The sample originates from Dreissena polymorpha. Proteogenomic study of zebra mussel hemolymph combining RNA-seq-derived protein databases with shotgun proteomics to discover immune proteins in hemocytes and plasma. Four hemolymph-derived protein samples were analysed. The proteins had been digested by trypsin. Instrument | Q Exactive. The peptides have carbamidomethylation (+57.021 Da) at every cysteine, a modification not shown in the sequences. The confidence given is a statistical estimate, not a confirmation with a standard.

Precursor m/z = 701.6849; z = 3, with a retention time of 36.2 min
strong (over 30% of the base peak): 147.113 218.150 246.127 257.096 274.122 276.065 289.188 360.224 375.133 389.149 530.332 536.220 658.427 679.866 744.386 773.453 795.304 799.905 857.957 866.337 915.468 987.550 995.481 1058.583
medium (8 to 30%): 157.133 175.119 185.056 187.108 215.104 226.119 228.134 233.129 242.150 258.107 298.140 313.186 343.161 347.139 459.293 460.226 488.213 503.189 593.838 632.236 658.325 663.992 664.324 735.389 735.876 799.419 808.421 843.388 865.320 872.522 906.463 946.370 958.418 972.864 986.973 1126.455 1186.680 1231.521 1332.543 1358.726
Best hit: ICDVQEGDKADVDKAVAAAK (0.99)
Elemental formula: C87H147N25O33S
Theoretical neutral mass: 2102.0314 Da
Precursor mass error: +0.7 ppm
Bond coverage: 18 of 19
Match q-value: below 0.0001
Species: Dreissena polymorpha
Measured neutral mass: 2102.033 Da
Order taken from the database: G7-D8
Fragment ions:
- CD internal, 276.065
- y19 2+, 995.481
- b3, 389.149
- y18 2+, 915.468
- y16-NH3 2+, 799.905
- b2, 274.122
- y4, 360.224
- y14 2+, 679.866
- y11, 1058.583
- CDV internal, 375.133
- y2, 218.150
- y17 2+, 857.957
- y1, 147.113
- y6, 530.332
- y3, 289.188
- y10, 987.550
- y8, 773.453
- y15 2+, 744.386
- a2, 246.127
- y7, 658.427
- y9, 872.522
- y5, 459.293
- y14, 1358.726
- y16 2+, 808.421
- y12 2+, 593.838
- DV-CO internal, 187.108
- y16-H2O 2+, 799.419
- a4, 460.226
- DVQ internal, 343.161
- y15-H2O 2+, 735.389
- y19 3+ iso1, 664.324
- y12, 1186.680
- VQ internal, 228.134
- QE internal, 258.107
- CDVQ internal, 503.189
- y15-NH3 2+, 735.876
- y19 3+, 663.992
- y19-NH3 2+, 986.973
- AVA internal, 242.150
- y18-H2O 2+, 906.463
- DV internal, 215.104
- b11, 1231.521
- AVAA internal, 313.186
- b4, 488.213